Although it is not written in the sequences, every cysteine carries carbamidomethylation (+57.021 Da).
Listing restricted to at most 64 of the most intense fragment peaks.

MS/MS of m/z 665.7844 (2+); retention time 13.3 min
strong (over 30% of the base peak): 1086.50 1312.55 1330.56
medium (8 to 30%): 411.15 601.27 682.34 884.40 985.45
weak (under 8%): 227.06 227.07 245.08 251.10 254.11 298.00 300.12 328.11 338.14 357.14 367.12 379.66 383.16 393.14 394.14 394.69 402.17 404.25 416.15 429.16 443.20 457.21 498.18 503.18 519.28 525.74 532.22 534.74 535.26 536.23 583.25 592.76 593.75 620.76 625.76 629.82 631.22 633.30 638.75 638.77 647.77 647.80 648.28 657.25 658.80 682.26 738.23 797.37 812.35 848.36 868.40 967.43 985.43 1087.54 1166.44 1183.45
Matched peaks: 404.25 y3+ +KEK, 519.28 y4+ +D, 682.34 y5+ +Y, 797.37 y6+ +D, 884.40 y7+ +S, 985.45 y8+ +T, 1086.50 y9+ +T, 601.27 y10++ +D, 245.08 b2+ +ED, 967.43 y8-H2O+, 534.74 y9-H2O++, 592.76 y10-NH3++, 227.07 b2-H2O+, 328.11 b3-H2O+, 429.16 b4-H2O+, 631.22 b6-H2O+, 1166.44 b10-H2O+, 1330.56 precursor+
Best match: EDTTSDYDKEK
Probability correct: 0.99
Formula: C54H83N13O26; Share of listed intensity explained: 58%; Backbone bonds with an ion: 8 of 10; Taxon: Caulobacter vibrioides; Neutral mass: 1329.554 Da; Residues whose order the peaks leave open: K9-K11

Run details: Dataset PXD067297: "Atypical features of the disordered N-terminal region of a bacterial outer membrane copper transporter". This sample is of Caulobacter vibrioides NA1000 origin. Recorded for this sample: strain: NA1000; medium: PYE. Protein cleavage by trypsin. What were the spectra measured on? timsTOF Pro.